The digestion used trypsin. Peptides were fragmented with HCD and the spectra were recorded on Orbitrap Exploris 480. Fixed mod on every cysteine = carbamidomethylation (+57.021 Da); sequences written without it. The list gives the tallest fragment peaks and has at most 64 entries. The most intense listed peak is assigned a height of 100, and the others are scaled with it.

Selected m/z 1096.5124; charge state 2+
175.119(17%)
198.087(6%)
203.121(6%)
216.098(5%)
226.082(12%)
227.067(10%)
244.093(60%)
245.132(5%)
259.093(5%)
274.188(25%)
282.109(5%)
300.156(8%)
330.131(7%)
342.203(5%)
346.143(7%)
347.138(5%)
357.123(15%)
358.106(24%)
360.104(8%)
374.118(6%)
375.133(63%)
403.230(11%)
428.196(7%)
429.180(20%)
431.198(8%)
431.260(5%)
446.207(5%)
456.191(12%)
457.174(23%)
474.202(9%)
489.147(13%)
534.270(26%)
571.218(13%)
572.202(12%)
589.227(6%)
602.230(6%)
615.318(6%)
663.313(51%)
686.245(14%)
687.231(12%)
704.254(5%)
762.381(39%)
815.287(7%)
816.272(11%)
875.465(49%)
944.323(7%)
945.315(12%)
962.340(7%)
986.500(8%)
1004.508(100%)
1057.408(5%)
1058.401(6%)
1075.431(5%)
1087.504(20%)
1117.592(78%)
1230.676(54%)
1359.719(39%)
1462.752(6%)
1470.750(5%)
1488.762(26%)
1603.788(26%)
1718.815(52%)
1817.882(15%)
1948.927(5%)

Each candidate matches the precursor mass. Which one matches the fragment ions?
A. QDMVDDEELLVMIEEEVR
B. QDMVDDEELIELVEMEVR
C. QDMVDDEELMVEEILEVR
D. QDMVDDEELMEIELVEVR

Answer B: QDMVDDEELIELVEMEVR.

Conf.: 99%
Assigned peaks: 175.12: y1; 274.19: y2; 403.23: y3; 534.27: y4; 663.31: y5; 762.38: y6; 875.47: y7; 1004.51: y8; 1117.59: y9; 1230.68: y10; 1359.72: y11; 1488.76: y12; 1603.79: y13; 1718.82: y14; 1817.88: y15; 1948.93: y16; 244.09: b2; 375.13: b3; 474.20: b4; 589.23: b5; 704.25: b6; 962.34: b8; 1075.43: b9; 986.50: y8-18; 1470.75: y12-18; 226.08: b2-18; 227.07: b2-17; 357.12: b3-18; 358.11: b3-17; 456.19: b4-18; 457.17: b4-17; 571.22: b5-18; 572.20: b5-17; 686.25: b6-18; 687.23: b6-17; 815.29: b7-18; 816.27: b7-17; 944.32: b8-18; 945.32: b8-17; 1057.41: b9-18; 1058.40: b9-17; 216.10: a2; 347.14: a3; 446.21: a4; 1087.50: precursor-18^2; 259.09: int. EE; 330.13: int. VDD; 342.20: int. ELV; 346.14: int. DMV; 360.10: int. DDE; 374.12: int. DEE; 489.15: int. DDEE
Likely interfering peptide: MLADLAINDAAAFTELVNVAK [z=2] - 245.13: b2; 431.20: b4; 431.26: y4; 615.32: b6; 1462.75: y14